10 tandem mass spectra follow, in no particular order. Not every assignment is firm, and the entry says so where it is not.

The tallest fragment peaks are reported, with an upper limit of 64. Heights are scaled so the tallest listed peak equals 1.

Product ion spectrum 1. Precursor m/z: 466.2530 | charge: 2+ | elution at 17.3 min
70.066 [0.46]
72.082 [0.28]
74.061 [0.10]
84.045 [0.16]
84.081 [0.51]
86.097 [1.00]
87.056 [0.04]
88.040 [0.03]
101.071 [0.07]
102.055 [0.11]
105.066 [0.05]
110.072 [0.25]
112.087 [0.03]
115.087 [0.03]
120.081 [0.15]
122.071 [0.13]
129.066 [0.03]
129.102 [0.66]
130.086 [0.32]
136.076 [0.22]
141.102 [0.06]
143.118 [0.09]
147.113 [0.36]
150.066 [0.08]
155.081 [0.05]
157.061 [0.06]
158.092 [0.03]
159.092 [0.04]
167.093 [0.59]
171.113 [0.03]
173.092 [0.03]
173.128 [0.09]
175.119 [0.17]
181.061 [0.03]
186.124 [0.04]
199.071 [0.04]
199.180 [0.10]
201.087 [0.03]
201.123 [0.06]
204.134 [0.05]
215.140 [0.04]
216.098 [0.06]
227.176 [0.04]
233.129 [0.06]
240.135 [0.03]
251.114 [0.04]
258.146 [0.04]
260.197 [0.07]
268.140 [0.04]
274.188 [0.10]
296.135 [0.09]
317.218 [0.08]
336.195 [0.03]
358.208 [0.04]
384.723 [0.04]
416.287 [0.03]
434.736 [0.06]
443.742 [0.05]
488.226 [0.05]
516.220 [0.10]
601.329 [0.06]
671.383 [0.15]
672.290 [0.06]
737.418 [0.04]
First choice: [Carbamidomethyl]-HTGYVGLK
Certainty: moderate
Competing matches: H[Carbamidomethyl]TGYVGLK, very weak
Too few site-determining ions to place the modification firmly.
Peak identities (first sequence):
70.066 [0.46] [unassigned]
72.082 [0.28] [Imm-V]
74.061 [0.10] [Imm-T]
84.045 [0.16] [unassigned]
84.081 [0.51] [Imm-K-NH3]
86.097 [1.00] [Imm-L/I]
87.056 [0.04] [unassigned]
88.040 [0.03] [unassigned]
101.071 [0.07] [unassigned]
102.055 [0.11] [unassigned]
105.066 [0.05] [unassigned]
110.072 [0.25] [Imm-H]
112.087 [0.03] [unassigned]
115.087 [0.03] [unassigned]
120.081 [0.15] [unassigned]
122.071 [0.13] [unassigned]
129.066 [0.03] [unassigned]
129.102 [0.66] [y1-H2O]
130.086 [0.32] [y1-NH3]
136.076 [0.22] [Imm-Y]
141.102 [0.06] [unassigned]
143.118 [0.09] [int. GL-CO]
147.113 [0.36] [y1]
150.066 [0.08] [unassigned]
155.081 [0.05] [unassigned]
157.061 [0.06] [unassigned]
158.092 [0.03] [unassigned]
159.092 [0.04] [unassigned]
167.093 [0.59] [a1]
171.113 [0.03] [int. GL]
173.092 [0.03] [unassigned]
173.128 [0.09] [unassigned]
175.119 [0.17] [unassigned]
181.061 [0.03] [unassigned]
186.124 [0.04] [unassigned]
199.071 [0.04] [unassigned]
199.180 [0.10] [unassigned]
201.087 [0.03] [unassigned]
201.123 [0.06] [unassigned]
204.134 [0.05] [unassigned]
215.140 [0.04] [unassigned]
216.098 [0.06] [unassigned]
227.176 [0.04] [unassigned]
233.129 [0.06] [unassigned]
240.135 [0.03] [unassigned]
251.114 [0.04] [unassigned]
258.146 [0.04] [unassigned]
260.197 [0.07] [y2]
268.140 [0.04] [a2]
274.188 [0.10] [unassigned]
296.135 [0.09] [b2]
317.218 [0.08] [y3]
336.195 [0.03] [unassigned]
358.208 [0.04] [unassigned]
384.723 [0.04] [unassigned]
416.287 [0.03] [y4]
434.736 [0.06] [unassigned]
443.742 [0.05] [unassigned]
488.226 [0.05] [a4]
516.220 [0.10] [b4]
601.329 [0.06] [unassigned]
671.383 [0.15] [unassigned]
672.290 [0.06] [unassigned]
737.418 [0.04] [y7]

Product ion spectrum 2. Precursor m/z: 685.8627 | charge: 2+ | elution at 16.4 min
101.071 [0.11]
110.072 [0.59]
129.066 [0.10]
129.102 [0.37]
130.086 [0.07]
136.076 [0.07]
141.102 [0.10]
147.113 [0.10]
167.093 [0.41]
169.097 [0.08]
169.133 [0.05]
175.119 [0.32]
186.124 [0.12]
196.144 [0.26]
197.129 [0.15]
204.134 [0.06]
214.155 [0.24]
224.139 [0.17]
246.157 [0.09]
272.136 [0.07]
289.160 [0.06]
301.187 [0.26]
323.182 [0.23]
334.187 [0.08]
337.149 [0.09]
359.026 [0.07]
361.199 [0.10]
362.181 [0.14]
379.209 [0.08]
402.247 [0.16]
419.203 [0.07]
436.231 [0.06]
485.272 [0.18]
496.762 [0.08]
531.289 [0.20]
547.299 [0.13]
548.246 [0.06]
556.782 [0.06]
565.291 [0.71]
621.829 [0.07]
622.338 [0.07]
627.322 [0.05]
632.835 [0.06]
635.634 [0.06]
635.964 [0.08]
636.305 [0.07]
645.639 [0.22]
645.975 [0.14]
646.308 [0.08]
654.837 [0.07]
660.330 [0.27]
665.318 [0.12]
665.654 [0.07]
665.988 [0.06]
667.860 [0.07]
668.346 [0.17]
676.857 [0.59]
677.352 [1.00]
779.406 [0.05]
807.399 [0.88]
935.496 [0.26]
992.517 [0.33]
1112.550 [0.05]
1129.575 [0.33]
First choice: QIHK[Carbamidomethyl]FEELNR
Certainty: moderate
Peak identities:
101.071 [0.11] [a1]
110.072 [0.59] [Imm-H]
129.066 [0.10] [unassigned]
129.102 [0.37] [unassigned]
130.086 [0.07] [unassigned]
136.076 [0.07] [unassigned]
141.102 [0.10] [unassigned]
147.113 [0.10] [unassigned]
167.093 [0.41] [unassigned]
169.097 [0.08] [unassigned]
169.133 [0.05] [unassigned]
175.119 [0.32] [y1]
186.124 [0.12] [unassigned]
196.144 [0.26] [unassigned]
197.129 [0.15] [unassigned]
204.134 [0.06] [unassigned]
214.155 [0.24] [a2]
224.139 [0.17] [b2-H2O]
246.157 [0.09] [unassigned]
272.136 [0.07] [y2-NH3]
289.160 [0.06] [y2]
301.187 [0.26] [unassigned]
323.182 [0.23] [int. HK[Carbamidomethyl]]
334.187 [0.08] [unassigned]
337.149 [0.09] [unassigned]
359.026 [0.07] [unassigned]
361.199 [0.10] [b3-H2O]
362.181 [0.14] [b3-NH3]
379.209 [0.08] [b3]
402.247 [0.16] [y3]
419.203 [0.07] [unassigned]
436.231 [0.06] [unassigned]
485.272 [0.18] [unassigned]
496.762 [0.08] [y7^2+]
531.289 [0.20] [y4]
547.299 [0.13] [b4-NH3]
548.246 [0.06] [unassigned]
556.782 [0.06] [y8-NH3^2+]
565.291 [0.71] [y8^2+]
621.829 [0.07] [y9^2+]
622.338 [0.07] [unassigned]
627.322 [0.05] [unassigned]
632.835 [0.06] [unassigned]
635.634 [0.06] [unassigned]
635.964 [0.08] [unassigned]
636.305 [0.07] [unassigned]
645.639 [0.22] [unassigned]
645.975 [0.14] [unassigned]
646.308 [0.08] [unassigned]
654.837 [0.07] [unassigned]
660.330 [0.27] [y5]
665.318 [0.12] [unassigned]
665.654 [0.07] [unassigned]
665.988 [0.06] [unassigned]
667.860 [0.07] [unassigned]
668.346 [0.17] [unassigned]
676.857 [0.59] [prec-H2O^2+]
677.352 [1.00] [prec-NH3^2+]
779.406 [0.05] [unassigned]
807.399 [0.88] [y6]
935.496 [0.26] [unassigned]
992.517 [0.33] [y7]
1112.550 [0.05] [y8-NH3]
1129.575 [0.33] [y8]

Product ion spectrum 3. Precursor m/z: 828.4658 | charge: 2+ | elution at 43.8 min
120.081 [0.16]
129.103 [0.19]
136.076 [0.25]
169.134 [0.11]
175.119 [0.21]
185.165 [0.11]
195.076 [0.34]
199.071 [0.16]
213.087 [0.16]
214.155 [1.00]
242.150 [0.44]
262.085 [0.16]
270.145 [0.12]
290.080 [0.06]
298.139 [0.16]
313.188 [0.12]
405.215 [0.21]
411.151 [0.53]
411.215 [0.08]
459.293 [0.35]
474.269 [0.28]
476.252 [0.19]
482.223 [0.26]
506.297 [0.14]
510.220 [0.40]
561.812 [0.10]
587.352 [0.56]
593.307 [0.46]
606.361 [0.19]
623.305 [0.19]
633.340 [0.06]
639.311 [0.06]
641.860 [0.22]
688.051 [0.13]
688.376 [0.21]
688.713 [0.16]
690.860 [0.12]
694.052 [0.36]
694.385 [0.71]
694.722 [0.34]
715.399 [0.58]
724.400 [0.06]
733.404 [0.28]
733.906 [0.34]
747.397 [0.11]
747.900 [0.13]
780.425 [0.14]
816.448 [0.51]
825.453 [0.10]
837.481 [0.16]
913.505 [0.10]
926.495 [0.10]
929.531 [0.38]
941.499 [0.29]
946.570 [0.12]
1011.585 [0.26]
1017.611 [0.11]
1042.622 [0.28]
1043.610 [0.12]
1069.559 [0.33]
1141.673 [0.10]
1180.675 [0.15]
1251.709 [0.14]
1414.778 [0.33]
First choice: [Carbamidomethyl]-AIYAYALQVFPSKK
Certainty: weak
Peak identities:
120.081 [0.16] [Imm-F]
129.103 [0.19] [y1-H2O]
136.076 [0.25] [Imm-Y]
169.134 [0.11] [unassigned]
175.119 [0.21] [unassigned]
185.165 [0.11] [unassigned]
195.076 [0.34] [unassigned]
199.071 [0.16] [unassigned]
213.087 [0.16] [unassigned]
214.155 [1.00] [a2]
242.150 [0.44] [b2]
262.085 [0.16] [unassigned]
270.145 [0.12] [unassigned]
290.080 [0.06] [unassigned]
298.139 [0.16] [unassigned]
313.188 [0.12] [int. ALQ]
405.215 [0.21] [b3]
411.151 [0.53] [unassigned]
411.215 [0.08] [unassigned]
459.293 [0.35] [y4]
474.269 [0.28] [unassigned]
476.252 [0.19] [b4]
482.223 [0.26] [unassigned]
506.297 [0.14] [unassigned]
510.220 [0.40] [unassigned]
561.812 [0.10] [unassigned]
587.352 [0.56] [unassigned]
593.307 [0.46] [unassigned]
606.361 [0.19] [y5]
623.305 [0.19] [unassigned]
633.340 [0.06] [unassigned]
639.311 [0.06] [b5]
641.860 [0.22] [unassigned]
688.051 [0.13] [unassigned]
688.376 [0.21] [unassigned]
688.713 [0.16] [unassigned]
690.860 [0.12] [unassigned]
694.052 [0.36] [unassigned]
694.385 [0.71] [unassigned]
694.722 [0.34] [unassigned]
715.399 [0.58] [unassigned]
724.400 [0.06] [unassigned]
733.404 [0.28] [unassigned]
733.906 [0.34] [unassigned]
747.397 [0.11] [unassigned]
747.900 [0.13] [unassigned]
780.425 [0.14] [unassigned]
816.448 [0.51] [unassigned]
825.453 [0.10] [unassigned]
837.481 [0.16] [unassigned]
913.505 [0.10] [unassigned]
926.495 [0.10] [unassigned]
929.531 [0.38] [unassigned]
941.499 [0.29] [unassigned]
946.570 [0.12] [y8]
1011.585 [0.26] [unassigned]
1017.611 [0.11] [y9]
1042.622 [0.28] [unassigned]
1043.610 [0.12] [unassigned]
1069.559 [0.33] [unassigned]
1141.673 [0.10] [unassigned]
1180.675 [0.15] [y10]
1251.709 [0.14] [y11]
1414.778 [0.33] [y12]

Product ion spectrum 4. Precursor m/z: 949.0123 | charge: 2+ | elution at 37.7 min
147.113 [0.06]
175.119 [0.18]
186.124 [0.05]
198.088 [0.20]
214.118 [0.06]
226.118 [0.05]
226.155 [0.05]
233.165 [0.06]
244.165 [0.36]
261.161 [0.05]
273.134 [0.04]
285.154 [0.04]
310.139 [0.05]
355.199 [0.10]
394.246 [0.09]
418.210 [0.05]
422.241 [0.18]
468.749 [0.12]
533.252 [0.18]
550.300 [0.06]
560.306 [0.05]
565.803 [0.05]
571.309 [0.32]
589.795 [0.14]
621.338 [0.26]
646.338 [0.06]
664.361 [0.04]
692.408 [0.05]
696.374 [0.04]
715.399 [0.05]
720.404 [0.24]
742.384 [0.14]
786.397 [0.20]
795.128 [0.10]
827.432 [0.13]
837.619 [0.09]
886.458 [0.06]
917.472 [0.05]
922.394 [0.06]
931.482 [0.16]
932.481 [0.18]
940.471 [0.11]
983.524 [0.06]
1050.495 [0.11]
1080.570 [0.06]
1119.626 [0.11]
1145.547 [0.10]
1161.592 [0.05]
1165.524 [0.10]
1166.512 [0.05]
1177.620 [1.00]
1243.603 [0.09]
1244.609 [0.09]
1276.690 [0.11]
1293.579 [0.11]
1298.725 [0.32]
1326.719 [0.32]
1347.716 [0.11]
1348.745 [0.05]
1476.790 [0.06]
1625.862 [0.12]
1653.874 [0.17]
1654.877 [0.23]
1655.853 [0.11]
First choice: unidentified

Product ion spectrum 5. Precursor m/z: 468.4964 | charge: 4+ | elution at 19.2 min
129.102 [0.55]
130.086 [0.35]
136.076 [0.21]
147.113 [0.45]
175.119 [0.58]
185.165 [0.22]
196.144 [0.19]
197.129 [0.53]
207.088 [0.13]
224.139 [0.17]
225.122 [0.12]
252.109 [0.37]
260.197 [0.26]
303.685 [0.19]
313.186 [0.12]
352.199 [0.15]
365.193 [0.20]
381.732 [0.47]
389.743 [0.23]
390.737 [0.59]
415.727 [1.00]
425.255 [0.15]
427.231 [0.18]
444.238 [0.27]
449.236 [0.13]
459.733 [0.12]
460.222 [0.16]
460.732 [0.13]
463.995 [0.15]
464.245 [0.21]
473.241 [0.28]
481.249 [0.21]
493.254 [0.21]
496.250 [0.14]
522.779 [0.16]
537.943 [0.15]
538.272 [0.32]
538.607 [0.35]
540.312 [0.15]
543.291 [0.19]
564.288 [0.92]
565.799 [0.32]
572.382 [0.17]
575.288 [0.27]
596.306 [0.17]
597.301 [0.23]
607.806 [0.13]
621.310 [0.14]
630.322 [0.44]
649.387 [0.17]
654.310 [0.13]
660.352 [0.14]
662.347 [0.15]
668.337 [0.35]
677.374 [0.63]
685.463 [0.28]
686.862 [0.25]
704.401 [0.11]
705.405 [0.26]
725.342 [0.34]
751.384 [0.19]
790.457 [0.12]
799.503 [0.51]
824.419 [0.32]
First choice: QLQELEK[Carbamidomethyl]DEREQLR
Certainty: moderate
Peak identities:
129.102 [0.55] [unassigned]
130.086 [0.35] [unassigned]
136.076 [0.21] [unassigned]
147.113 [0.45] [unassigned]
175.119 [0.58] [y1]
185.165 [0.22] [unassigned]
196.144 [0.19] [unassigned]
197.129 [0.53] [unassigned]
207.088 [0.13] [unassigned]
224.139 [0.17] [b2-H2O]
225.122 [0.12] [b2-NH3]
252.109 [0.37] [unassigned]
260.197 [0.26] [unassigned]
303.685 [0.19] [unassigned]
313.186 [0.12] [unassigned]
352.199 [0.15] [b3-H2O]
365.193 [0.20] [unassigned]
381.732 [0.47] [unassigned]
389.743 [0.23] [unassigned]
390.737 [0.59] [unassigned]
415.727 [1.00] [y6^2+]
425.255 [0.15] [unassigned]
427.231 [0.18] [unassigned]
444.238 [0.27] [unassigned]
449.236 [0.13] [unassigned]
459.733 [0.12] [unassigned]
460.222 [0.16] [unassigned]
460.732 [0.13] [unassigned]
463.995 [0.15] [prec-H2O^4+]
464.245 [0.21] [prec-H2O^4+ iso1]
473.241 [0.28] [y7^2+]
481.249 [0.21] [unassigned]
493.254 [0.21] [unassigned]
496.250 [0.14] [unassigned]
522.779 [0.16] [unassigned]
537.943 [0.15] [unassigned]
538.272 [0.32] [unassigned]
538.607 [0.35] [unassigned]
540.312 [0.15] [unassigned]
543.291 [0.19] [unassigned]
564.288 [0.92] [unassigned]
565.799 [0.32] [y8^2+]
572.382 [0.17] [unassigned]
575.288 [0.27] [unassigned]
596.306 [0.17] [unassigned]
597.301 [0.23] [unassigned]
607.806 [0.13] [unassigned]
621.310 [0.14] [y9-H2O^2+]
630.322 [0.44] [y9^2+]
649.387 [0.17] [unassigned]
654.310 [0.13] [unassigned]
660.352 [0.14] [unassigned]
662.347 [0.15] [unassigned]
668.337 [0.35] [unassigned]
677.374 [0.63] [unassigned]
685.463 [0.28] [unassigned]
686.862 [0.25] [y10^2+]
704.401 [0.11] [unassigned]
705.405 [0.26] [unassigned]
725.342 [0.34] [unassigned]
751.384 [0.19] [y11^2+]
790.457 [0.12] [unassigned]
799.503 [0.51] [unassigned]
824.419 [0.32] [unassigned]

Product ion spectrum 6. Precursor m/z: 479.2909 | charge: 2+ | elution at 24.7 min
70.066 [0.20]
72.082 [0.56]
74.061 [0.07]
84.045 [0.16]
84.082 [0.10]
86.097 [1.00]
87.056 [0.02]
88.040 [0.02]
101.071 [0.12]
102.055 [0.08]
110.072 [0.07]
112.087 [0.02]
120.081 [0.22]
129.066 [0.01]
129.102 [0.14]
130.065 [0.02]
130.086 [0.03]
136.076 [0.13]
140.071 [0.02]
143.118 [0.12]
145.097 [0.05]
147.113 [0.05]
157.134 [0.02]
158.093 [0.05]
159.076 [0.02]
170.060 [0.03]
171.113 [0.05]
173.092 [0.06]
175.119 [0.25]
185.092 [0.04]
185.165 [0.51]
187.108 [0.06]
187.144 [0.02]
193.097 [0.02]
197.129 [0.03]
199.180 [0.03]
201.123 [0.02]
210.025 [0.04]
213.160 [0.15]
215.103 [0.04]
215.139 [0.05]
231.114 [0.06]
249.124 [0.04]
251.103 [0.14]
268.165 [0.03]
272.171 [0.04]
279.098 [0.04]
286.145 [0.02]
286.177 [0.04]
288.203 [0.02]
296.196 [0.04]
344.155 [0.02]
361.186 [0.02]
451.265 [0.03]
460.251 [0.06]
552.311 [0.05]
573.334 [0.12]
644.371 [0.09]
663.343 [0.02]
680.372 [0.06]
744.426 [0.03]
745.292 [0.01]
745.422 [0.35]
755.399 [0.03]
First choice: VITALVE[Carbamidomethyl]R
Certainty: strong
Peak identities:
70.066 [0.20] [unassigned]
72.082 [0.56] [Imm-V]
74.061 [0.07] [Imm-T]
84.045 [0.16] [unassigned]
84.082 [0.10] [unassigned]
86.097 [1.00] [Imm-L/I]
87.056 [0.02] [unassigned]
88.040 [0.02] [unassigned]
101.071 [0.12] [unassigned]
102.055 [0.08] [unassigned]
110.072 [0.07] [unassigned]
112.087 [0.02] [Imm-R-NH3]
120.081 [0.22] [unassigned]
129.066 [0.01] [unassigned]
129.102 [0.14] [unassigned]
130.065 [0.02] [unassigned]
130.086 [0.03] [unassigned]
136.076 [0.13] [unassigned]
140.071 [0.02] [unassigned]
143.118 [0.12] [unassigned]
145.097 [0.05] [int. TA-CO]
147.113 [0.05] [unassigned]
157.134 [0.02] [unassigned]
158.093 [0.05] [y1-NH3]
159.076 [0.02] [unassigned]
170.060 [0.03] [unassigned]
171.113 [0.05] [unassigned]
173.092 [0.06] [int. TA]
175.119 [0.25] [y1]
185.092 [0.04] [unassigned]
185.165 [0.51] [a2]
187.108 [0.06] [unassigned]
187.144 [0.02] [int. IT-CO]
193.097 [0.02] [unassigned]
197.129 [0.03] [int. IT-H2O]
199.180 [0.03] [unassigned]
201.123 [0.02] [unassigned]
210.025 [0.04] [unassigned]
213.160 [0.15] [b2]
215.103 [0.04] [unassigned]
215.139 [0.05] [int. IT]
231.114 [0.06] [unassigned]
249.124 [0.04] [unassigned]
251.103 [0.14] [unassigned]
268.165 [0.03] [int. ITA-H2O]
272.171 [0.04] [unassigned]
279.098 [0.04] [unassigned]
286.145 [0.02] [unassigned]
286.177 [0.04] [int. ITA]
288.203 [0.02] [unassigned]
296.196 [0.04] [b3-H2O]
344.155 [0.02] [y2-NH3]
361.186 [0.02] [y2]
451.265 [0.03] [unassigned]
460.251 [0.06] [y3]
552.311 [0.05] [unassigned]
573.334 [0.12] [y4]
644.371 [0.09] [y5]
663.343 [0.02] [unassigned]
680.372 [0.06] [unassigned]
744.426 [0.03] [unassigned]
745.292 [0.01] [unassigned]
745.422 [0.35] [y6]
755.399 [0.03] [unassigned]

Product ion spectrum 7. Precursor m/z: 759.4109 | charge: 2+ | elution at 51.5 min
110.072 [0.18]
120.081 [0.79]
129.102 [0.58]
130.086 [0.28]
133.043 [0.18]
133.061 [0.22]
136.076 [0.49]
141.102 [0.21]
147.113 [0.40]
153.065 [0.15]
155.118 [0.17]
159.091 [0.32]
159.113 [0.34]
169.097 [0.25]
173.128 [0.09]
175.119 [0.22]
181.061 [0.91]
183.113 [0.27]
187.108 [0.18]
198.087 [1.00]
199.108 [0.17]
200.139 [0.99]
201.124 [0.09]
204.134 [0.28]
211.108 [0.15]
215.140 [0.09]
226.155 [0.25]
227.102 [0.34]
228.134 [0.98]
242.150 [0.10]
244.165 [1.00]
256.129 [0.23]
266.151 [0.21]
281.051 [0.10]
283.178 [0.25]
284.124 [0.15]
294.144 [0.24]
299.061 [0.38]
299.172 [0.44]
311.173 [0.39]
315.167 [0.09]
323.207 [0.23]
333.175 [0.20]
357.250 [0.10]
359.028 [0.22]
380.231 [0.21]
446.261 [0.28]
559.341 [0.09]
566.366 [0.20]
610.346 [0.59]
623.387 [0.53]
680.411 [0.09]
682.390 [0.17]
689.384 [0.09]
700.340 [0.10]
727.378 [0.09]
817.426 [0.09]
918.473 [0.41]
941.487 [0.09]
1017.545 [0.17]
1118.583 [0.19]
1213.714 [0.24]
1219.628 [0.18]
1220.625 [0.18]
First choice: NLATTVTEEILE[Carbamidomethyl]K
Certainty: moderate
Peak identities:
110.072 [0.18] [unassigned]
120.081 [0.79] [unassigned]
129.102 [0.58] [y1-H2O]
130.086 [0.28] [y1-NH3]
133.043 [0.18] [unassigned]
133.061 [0.22] [unassigned]
136.076 [0.49] [unassigned]
141.102 [0.21] [unassigned]
147.113 [0.40] [y1]
153.065 [0.15] [unassigned]
155.118 [0.17] [unassigned]
159.091 [0.32] [unassigned]
159.113 [0.34] [unassigned]
169.097 [0.25] [unassigned]
173.128 [0.09] [unassigned]
175.119 [0.22] [unassigned]
181.061 [0.91] [unassigned]
183.113 [0.27] [unassigned]
187.108 [0.18] [unassigned]
198.087 [1.00] [unassigned]
199.108 [0.17] [unassigned]
200.139 [0.99] [a2]
201.124 [0.09] [unassigned]
204.134 [0.28] [unassigned]
211.108 [0.15] [b2-NH3]
215.140 [0.09] [unassigned]
226.155 [0.25] [unassigned]
227.102 [0.34] [unassigned]
228.134 [0.98] [b2]
242.150 [0.10] [unassigned]
244.165 [1.00] [unassigned]
256.129 [0.23] [unassigned]
266.151 [0.21] [unassigned]
281.051 [0.10] [unassigned]
283.178 [0.25] [unassigned]
284.124 [0.15] [unassigned]
294.144 [0.24] [unassigned]
299.061 [0.38] [unassigned]
299.172 [0.44] [b3]
311.173 [0.39] [unassigned]
315.167 [0.09] [y2-H2O]
323.207 [0.23] [unassigned]
333.175 [0.20] [y2]
357.250 [0.10] [unassigned]
359.028 [0.22] [unassigned]
380.231 [0.21] [unassigned]
446.261 [0.28] [y3]
559.341 [0.09] [y4]
566.366 [0.20] [unassigned]
610.346 [0.59] [unassigned]
623.387 [0.53] [unassigned]
680.411 [0.09] [unassigned]
682.390 [0.17] [unassigned]
689.384 [0.09] [unassigned]
700.340 [0.10] [unassigned]
727.378 [0.09] [unassigned]
817.426 [0.09] [y6]
918.473 [0.41] [y7]
941.487 [0.09] [unassigned]
1017.545 [0.17] [y8]
1118.583 [0.19] [y9]
1213.714 [0.24] [unassigned]
1219.628 [0.18] [y10]
1220.625 [0.18] [y10 iso1]

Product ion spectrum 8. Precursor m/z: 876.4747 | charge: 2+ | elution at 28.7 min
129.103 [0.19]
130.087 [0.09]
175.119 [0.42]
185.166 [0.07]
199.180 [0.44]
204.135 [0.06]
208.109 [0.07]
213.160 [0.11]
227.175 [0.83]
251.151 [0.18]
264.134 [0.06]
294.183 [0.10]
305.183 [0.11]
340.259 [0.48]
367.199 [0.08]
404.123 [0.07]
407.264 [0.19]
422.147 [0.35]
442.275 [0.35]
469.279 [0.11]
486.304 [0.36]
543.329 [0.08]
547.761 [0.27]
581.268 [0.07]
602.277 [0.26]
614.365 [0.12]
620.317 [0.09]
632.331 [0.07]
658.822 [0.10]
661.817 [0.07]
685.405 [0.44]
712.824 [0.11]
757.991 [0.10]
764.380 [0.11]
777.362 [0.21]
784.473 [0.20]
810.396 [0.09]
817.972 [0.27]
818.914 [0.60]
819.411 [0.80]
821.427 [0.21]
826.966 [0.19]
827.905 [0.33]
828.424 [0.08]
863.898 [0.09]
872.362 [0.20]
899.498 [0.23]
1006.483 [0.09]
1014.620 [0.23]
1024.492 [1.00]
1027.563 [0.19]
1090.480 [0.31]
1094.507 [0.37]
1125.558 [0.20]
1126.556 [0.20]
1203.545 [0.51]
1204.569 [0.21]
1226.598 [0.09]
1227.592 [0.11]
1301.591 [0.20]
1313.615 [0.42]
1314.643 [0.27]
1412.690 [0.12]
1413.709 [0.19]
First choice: not identified

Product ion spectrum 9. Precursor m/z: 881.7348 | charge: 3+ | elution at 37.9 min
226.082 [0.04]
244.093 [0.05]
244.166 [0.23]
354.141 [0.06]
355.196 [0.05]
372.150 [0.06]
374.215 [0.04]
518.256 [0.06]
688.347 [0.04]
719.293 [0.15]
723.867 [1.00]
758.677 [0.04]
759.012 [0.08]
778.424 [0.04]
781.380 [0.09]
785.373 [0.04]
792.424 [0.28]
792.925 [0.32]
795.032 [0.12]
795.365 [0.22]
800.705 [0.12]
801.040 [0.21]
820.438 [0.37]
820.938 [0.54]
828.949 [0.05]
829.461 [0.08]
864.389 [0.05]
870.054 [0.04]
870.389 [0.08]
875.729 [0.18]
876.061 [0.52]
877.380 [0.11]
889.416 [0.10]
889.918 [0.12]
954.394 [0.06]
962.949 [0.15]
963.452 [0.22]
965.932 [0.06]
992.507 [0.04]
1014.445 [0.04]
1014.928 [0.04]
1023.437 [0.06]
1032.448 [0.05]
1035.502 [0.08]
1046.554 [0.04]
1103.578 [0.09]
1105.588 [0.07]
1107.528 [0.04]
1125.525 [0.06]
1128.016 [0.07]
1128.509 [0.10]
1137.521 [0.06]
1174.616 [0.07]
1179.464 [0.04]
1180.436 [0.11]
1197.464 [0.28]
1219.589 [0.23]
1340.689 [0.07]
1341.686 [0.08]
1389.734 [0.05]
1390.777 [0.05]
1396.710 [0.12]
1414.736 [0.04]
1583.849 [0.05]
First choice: QDQPIDFSEDARPSPC[Carbamidomethyl]YQLAQR plus a sodium ion in place of a proton (+21.982 Da), site not determined
Certainty: strong
Peak identities:
226.082 [0.04] [unassigned]
244.093 [0.05] [unassigned]
244.166 [0.23] [unassigned]
354.141 [0.06] [unassigned]
355.196 [0.05] [unassigned]
372.150 [0.06] [unassigned]
374.215 [0.04] [y3]
518.256 [0.06] [y8^2+]
688.347 [0.04] [y11^2+]
719.293 [0.15] [b6]
723.867 [1.00] [y12^2+]
758.677 [0.04] [unassigned]
759.012 [0.08] [unassigned]
778.424 [0.04] [y6]
781.380 [0.09] [y13^2+]
785.373 [0.04] [unassigned]
792.424 [0.28] [unassigned]
792.925 [0.32] [unassigned]
795.032 [0.12] [unassigned]
795.365 [0.22] [unassigned]
800.705 [0.12] [unassigned]
801.040 [0.21] [unassigned]
820.438 [0.37] [unassigned]
820.938 [0.54] [unassigned]
828.949 [0.05] [unassigned]
829.461 [0.08] [unassigned]
864.389 [0.05] [unassigned]
870.054 [0.04] [unassigned]
870.389 [0.08] [unassigned]
875.729 [0.18] [prec-H2O^3+]
876.061 [0.52] [prec-NH3^3+]
877.380 [0.11] [unassigned]
889.416 [0.10] [y15^2+]
889.918 [0.12] [y15^2+ iso1]
954.394 [0.06] [unassigned]
962.949 [0.15] [y16^2+]
963.452 [0.22] [y16^2+ iso1]
965.932 [0.06] [unassigned]
992.507 [0.04] [unassigned]
1014.445 [0.04] [unassigned]
1014.928 [0.04] [b17^2+]
1023.437 [0.06] [unassigned]
1032.448 [0.05] [unassigned]
1035.502 [0.08] [y8]
1046.554 [0.04] [unassigned]
1103.578 [0.09] [unassigned]
1105.588 [0.07] [unassigned]
1107.528 [0.04] [unassigned]
1125.525 [0.06] [y19^2+]
1128.016 [0.07] [unassigned]
1128.509 [0.10] [unassigned]
1137.521 [0.06] [unassigned]
1174.616 [0.07] [unassigned]
1179.464 [0.04] [b10-H2O]
1180.436 [0.11] [b10-NH3]
1197.464 [0.28] [b10]
1219.589 [0.23] [y10]
1340.689 [0.07] [unassigned]
1341.686 [0.08] [unassigned]
1389.734 [0.05] [unassigned]
1390.777 [0.05] [unassigned]
1396.710 [0.12] [unassigned]
1414.736 [0.04] [unassigned]
1583.849 [0.05] [unassigned]

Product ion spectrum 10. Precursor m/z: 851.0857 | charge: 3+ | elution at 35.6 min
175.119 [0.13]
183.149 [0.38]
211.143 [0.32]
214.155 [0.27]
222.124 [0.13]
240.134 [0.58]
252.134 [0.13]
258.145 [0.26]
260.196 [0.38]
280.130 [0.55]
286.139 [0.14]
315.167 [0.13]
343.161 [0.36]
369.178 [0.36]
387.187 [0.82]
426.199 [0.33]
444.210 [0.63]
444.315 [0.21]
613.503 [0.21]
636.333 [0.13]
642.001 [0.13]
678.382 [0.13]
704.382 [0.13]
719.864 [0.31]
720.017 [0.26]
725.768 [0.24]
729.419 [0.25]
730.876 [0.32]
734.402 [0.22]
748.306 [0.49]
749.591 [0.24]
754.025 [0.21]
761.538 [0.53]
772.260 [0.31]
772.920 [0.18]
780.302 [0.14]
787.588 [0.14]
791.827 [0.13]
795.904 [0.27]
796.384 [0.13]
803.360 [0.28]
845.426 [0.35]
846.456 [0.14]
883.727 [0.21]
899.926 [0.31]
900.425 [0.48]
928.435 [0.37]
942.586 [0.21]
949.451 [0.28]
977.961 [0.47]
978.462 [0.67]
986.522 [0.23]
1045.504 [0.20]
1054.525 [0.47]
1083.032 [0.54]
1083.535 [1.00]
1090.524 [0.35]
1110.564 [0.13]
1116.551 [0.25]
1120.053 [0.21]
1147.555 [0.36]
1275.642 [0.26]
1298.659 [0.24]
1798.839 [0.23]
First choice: no confident match

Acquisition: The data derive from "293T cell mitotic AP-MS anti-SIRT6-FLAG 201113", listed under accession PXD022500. The sample originates from Homo sapiens. Enzyme: trypsin. Note that the data were acquired on Q Exactive HF with HCD fragmentation.